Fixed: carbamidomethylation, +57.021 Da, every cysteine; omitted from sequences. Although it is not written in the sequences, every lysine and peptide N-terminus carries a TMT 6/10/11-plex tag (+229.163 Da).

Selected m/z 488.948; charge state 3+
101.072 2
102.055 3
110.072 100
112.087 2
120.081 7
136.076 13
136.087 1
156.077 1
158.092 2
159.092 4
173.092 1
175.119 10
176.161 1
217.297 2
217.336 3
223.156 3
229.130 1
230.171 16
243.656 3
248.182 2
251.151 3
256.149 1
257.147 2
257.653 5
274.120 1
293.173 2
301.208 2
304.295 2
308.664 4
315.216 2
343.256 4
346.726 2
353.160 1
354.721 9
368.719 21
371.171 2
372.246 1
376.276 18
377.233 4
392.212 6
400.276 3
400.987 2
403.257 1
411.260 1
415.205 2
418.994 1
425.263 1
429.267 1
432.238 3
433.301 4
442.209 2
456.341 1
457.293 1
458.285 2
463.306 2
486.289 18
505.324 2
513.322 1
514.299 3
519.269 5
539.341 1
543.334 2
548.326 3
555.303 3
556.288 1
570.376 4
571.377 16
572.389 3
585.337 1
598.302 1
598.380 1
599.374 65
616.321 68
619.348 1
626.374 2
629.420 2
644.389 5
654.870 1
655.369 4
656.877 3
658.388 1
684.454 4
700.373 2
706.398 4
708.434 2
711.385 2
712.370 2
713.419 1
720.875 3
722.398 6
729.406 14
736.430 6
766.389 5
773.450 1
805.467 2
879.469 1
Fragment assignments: 175.119 -> y1 +R, 432.238 -> y3 +WA, 519.269 -> y4 +S, 616.321 -> y5 +P, 308.664 -> y5 2+, 729.406 -> y6 +L, 301.208 -> b1 +A, 372.246 -> b2 +A, 429.267 -> b3 +G, 486.289 -> b4 +G, 599.374 -> b5 +L, 736.430 -> b6 +H, 368.719 -> b6 2+, 425.263 -> b7 2+ +L, 158.092 -> y1-NH3, 229.130 -> y2-NH3, 415.205 -> y3-NH3, 411.260 -> b3-H2O, 571.377 -> a5, 708.434 -> a6, 223.156 -> LH-CO internal, 251.151 -> LH internal, 274.120 -> SW internal, 353.160 -> PSW-H2O internal, 371.171 -> PSW internal, 442.209 -> PSWA internal, 110.072 -> immonium H, 112.087 -> immonium R-NH3, 159.092 -> immonium W, 230.171 -> intact tag
Putative peptide: AAGGLHLPSWAR (confident)
Modifications: only the fixed ones | Cleavages seen: 10 of 11 | Protein: RIKEN cDNA 2510039O18 gene like (2510039O18Rikl, A0A8I5ZM35) | Observed mass: 1463.822 Da

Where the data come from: The sample was obtained from Rattus norvegicus. The proteins had been digested by trypsin. Fragmentation: HCD; instrument: Q Exactive HF.